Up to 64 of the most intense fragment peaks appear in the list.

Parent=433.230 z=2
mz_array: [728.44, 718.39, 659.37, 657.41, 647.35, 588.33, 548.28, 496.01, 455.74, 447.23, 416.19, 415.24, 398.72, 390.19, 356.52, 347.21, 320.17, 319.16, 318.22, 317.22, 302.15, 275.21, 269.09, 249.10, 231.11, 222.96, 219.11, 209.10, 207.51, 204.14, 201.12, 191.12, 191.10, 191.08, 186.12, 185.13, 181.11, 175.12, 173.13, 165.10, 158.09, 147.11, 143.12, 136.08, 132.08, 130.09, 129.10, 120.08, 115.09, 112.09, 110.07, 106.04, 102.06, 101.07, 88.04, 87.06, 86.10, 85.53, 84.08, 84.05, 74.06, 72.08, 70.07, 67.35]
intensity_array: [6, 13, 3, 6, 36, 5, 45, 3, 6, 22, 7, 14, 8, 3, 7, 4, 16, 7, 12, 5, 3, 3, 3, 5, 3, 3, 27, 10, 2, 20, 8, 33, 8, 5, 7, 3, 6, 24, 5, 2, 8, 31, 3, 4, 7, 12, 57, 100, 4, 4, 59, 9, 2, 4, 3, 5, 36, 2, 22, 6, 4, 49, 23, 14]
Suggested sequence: FAVTGQSR - confident
Monoisotopic mass: 864.4454 Da | Intensity explained: 44% | Protein match: Tyrocidine synthase 3 (tycC3, A0ABY3YY77) | Organism: Streptomyces rimosus
Marked peaks:
  175.12 y1
  447.23 y4
  548.28 y5
  647.35 y6
  718.39 y7
  219.11 b2
  158.09 y1-NH3
  191.12 a2
  173.13 internal VT-CO
  201.12 internal VT
  72.08 imm. V
  74.06 imm. T
  84.05 imm. Q-NH3
  101.07 imm. Q
  112.09 imm. R-NH3
  120.08 imm. F

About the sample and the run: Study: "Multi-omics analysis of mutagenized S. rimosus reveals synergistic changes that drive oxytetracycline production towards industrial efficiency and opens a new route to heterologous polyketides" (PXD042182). The sample derives from Streptomyces rimosus subsp. rimosus. For digestion, trypsin was used. Note that the instrument was Q Exactive HF. The peak lists were processed by MaxQuant, which moves fragments of known charge to their 1+ m/z.